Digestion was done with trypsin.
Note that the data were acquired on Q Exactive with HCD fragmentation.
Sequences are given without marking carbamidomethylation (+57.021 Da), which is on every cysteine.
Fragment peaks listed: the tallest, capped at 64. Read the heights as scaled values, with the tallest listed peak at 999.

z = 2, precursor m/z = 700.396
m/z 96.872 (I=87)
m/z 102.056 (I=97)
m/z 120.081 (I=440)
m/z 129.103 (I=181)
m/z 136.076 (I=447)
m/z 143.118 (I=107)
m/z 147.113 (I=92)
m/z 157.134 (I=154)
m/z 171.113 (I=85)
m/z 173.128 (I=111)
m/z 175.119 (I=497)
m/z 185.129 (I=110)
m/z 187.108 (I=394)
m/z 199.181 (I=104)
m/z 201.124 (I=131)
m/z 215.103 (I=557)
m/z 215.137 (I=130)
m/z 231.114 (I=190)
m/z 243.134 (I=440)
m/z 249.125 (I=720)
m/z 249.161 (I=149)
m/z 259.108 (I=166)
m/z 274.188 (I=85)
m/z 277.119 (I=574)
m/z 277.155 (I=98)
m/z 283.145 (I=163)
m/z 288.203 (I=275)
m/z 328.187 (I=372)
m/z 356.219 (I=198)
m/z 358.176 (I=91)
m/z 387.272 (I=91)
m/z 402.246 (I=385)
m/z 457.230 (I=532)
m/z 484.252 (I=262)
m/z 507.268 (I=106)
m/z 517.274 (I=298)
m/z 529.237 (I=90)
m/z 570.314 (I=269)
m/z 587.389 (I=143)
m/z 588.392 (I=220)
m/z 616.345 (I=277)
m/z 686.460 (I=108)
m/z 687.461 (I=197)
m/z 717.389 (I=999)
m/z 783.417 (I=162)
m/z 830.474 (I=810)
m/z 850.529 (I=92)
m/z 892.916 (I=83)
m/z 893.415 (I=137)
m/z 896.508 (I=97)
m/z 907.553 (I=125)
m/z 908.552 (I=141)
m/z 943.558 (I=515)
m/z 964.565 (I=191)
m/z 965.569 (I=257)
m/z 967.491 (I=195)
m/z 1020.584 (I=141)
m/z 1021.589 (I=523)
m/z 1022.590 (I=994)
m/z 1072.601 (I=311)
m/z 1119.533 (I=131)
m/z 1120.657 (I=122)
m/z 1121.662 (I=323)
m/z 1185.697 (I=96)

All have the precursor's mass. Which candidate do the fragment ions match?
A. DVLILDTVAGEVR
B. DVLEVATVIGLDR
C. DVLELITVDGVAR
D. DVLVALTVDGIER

C, i.e. DVLELITVDGVAR.

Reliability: high, 99%
Peak identities: E immonium = 102.056, y1+ = 175.119, a2+ = 187.108, b2+ = 215.103, b3+ = 328.187, internal-LEL = 356.219, y4+ = 402.246, b4+ = 457.230, y5+ = 517.274, b5+ = 570.314, y6+ = 616.345, y7+ = 717.389, y8+ = 830.474, y9+ = 943.558, y10+ = 1072.601